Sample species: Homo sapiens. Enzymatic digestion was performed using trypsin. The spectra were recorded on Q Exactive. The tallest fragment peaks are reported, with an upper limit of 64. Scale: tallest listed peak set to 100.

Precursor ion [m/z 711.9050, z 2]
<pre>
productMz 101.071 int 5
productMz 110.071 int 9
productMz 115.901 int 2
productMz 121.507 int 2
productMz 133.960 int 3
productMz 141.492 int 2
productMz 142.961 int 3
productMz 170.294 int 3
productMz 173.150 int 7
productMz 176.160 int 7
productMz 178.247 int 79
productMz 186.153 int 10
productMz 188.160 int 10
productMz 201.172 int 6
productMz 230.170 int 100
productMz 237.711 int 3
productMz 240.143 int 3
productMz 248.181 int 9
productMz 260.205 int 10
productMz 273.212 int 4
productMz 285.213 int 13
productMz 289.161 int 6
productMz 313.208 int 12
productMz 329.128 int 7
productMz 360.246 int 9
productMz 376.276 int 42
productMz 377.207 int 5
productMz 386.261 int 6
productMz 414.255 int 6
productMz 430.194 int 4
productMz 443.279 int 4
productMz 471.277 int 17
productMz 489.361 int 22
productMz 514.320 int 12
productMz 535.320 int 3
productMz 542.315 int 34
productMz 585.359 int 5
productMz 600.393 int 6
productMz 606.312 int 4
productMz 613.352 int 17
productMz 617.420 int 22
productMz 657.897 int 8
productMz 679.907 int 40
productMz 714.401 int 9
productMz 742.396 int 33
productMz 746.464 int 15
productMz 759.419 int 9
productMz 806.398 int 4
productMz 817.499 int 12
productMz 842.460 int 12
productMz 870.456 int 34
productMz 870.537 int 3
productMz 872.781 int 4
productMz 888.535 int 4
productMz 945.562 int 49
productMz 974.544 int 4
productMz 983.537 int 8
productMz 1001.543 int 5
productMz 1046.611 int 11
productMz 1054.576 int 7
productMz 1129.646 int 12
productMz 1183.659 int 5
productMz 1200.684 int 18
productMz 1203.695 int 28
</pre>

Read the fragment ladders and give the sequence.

For the precursor at m/z 711.9050 in charge state 2+, the neutral mass is 1421.795 Da.

y-ion ladder, read starting at the C-terminus, from H2O plus a proton (19.018):
y1 376.276: +357.258 = K(+229.16)
y2 489.361: +113.085 = L/I
y3 617.420: +128.059 = Q
y4 746.464: +129.044 = E
y5 817.499: +71.035 = A
y6 888.535: +71.036 = A
y7 945.562: +57.027 = G
y8 1046.611: +101.049 = T
From the end of the y ladder to the whole peptide (MH+): 376.19 = M(+15.99) with the terminal +229.16

b series | from N-terminus | start H+ (1.007):
b1 377.207: +376.200 = M(+15.99) with the terminal +229.16
b ion 606.312: +229.105 = perhaps Q + T (order unknown)
b ion 806.398: +200.086 = perhaps A + E (order unknown)
From the final b ion to the whole peptide (MH+ minus water): 598.39 = residues not identified by this step

matched_peptide = (tmt)-M(ox)TGAAEQIK(tmt); calculated_mass = 1421.795 Da. The mass differences alone cannot distinguish L from I.

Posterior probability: 0.99
Peak assignments: 101.071 -> imm Q, 230.170 -> cleaved tag, 376.276 -> y1, 377.207 -> b1, 414.255 -> b2-CH4SO, 471.277 -> b3-CH4SO, 489.361 -> y2, 542.315 -> b4-CH4SO, 600.393 -> y3-NH3, 606.312 -> b4, 613.352 -> b5-CH4SO, 617.420 -> y3, 679.907 -> prec-CH4SO^2, 742.396 -> b6-CH4SO, 746.464 -> y4, 806.398 -> b6, 817.499 -> y5, 870.456 -> b7-CH4SO, 888.535 -> y6, 945.562 -> y7, 983.537 -> b8-CH4SO, 1046.611 -> y8